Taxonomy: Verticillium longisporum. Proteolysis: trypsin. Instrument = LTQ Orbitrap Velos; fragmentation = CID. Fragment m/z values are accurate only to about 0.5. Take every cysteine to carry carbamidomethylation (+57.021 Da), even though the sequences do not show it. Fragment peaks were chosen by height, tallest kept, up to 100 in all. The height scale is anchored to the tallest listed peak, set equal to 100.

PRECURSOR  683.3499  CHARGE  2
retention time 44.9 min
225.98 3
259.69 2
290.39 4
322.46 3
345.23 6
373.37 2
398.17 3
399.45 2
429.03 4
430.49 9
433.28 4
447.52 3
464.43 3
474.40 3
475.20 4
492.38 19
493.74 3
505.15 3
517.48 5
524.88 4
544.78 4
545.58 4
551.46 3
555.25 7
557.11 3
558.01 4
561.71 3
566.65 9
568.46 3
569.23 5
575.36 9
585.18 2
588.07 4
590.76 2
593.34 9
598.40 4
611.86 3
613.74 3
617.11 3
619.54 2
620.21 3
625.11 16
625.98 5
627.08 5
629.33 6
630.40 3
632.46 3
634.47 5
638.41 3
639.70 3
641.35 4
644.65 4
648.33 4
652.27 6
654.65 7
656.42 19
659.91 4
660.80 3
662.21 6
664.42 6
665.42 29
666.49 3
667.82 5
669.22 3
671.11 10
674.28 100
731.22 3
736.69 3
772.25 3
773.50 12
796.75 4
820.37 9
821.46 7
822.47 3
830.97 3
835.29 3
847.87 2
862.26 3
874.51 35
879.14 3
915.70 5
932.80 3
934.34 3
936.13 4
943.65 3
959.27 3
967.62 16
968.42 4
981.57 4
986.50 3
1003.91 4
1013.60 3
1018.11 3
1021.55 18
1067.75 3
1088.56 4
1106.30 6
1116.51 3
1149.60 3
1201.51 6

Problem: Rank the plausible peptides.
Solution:
1) DTQFTVEDGLLK - 0.99

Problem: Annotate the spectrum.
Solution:
373.37	y3
430.49	y4
773.50	y7
874.51	y8
1021.55	y9
1149.60	y10
345.23	b3
492.38	b4
593.34	b5
656.42	y6-H2O
566.65	y10-H2O++
475.20	b4-NH3
1088.56	b10-H2O
575.36	b5-H2O or y10++

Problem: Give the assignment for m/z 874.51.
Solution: The peak at m/z 874.51 belongs to y8, i.e. the last 8 residues (TVEDGLLK), charge 1+.

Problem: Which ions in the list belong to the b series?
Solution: b3, b4 and b5.